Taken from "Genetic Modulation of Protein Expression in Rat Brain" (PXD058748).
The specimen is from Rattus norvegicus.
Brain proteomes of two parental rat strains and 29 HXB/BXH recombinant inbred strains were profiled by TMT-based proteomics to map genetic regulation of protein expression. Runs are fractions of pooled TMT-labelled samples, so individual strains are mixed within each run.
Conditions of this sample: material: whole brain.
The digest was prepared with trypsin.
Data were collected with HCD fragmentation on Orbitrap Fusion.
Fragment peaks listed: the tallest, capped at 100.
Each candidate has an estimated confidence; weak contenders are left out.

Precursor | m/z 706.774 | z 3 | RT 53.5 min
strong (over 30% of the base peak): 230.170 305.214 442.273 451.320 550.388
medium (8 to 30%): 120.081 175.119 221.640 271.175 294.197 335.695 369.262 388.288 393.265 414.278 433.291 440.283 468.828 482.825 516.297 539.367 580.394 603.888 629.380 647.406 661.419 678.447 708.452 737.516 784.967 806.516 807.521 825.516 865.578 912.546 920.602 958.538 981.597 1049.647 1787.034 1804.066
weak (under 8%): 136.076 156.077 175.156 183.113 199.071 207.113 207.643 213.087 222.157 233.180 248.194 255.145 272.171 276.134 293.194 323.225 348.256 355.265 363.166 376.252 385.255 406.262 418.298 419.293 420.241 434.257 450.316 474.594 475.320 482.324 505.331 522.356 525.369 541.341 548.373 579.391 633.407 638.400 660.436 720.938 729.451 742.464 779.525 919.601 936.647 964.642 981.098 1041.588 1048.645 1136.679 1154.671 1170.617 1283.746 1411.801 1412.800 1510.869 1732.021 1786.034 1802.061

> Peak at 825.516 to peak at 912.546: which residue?
The gap is 87.030, which matches serine (S), residue mass 87.032.

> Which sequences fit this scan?
[+304.2071]-K[+304.2071]QVLESFQVK[+304.2071], probability 99%

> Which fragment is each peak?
{"451.320": "y1", "305.214": "tag ion", "550.388": "y2", "482.825": "b3²⁺", "433.291": "b2²⁺", "539.367": "b4²⁺", "603.888": "b5²⁺", "120.081": "immonium F", "912.546": "y5", "678.447": "y3", "737.516": "b1", "369.262": "b1²⁺", "661.419": "y3-NH3", "825.516": "y4", "647.406": "b6²⁺", "784.967": "b8²⁺", "865.578": "b2", "964.642": "b3", "1154.671": "y7", "638.400": "b6-H2O²⁺", "1041.588": "y6", "660.436": "y3-H2O", "720.938": "b7²⁺", "936.647": "a3", "363.166": "SFQ internal"}

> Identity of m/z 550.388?
The ion at m/z 550.388 is y2, corresponding to the last 2 residues (VK), charge 1+.

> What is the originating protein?
CD9 antigen (Cd9, P40241), residues 168 to 177 (not unique: other genes encoding it, 1).

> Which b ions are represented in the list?
b1, b2, b3, b4, b5, b6, b7 and b8.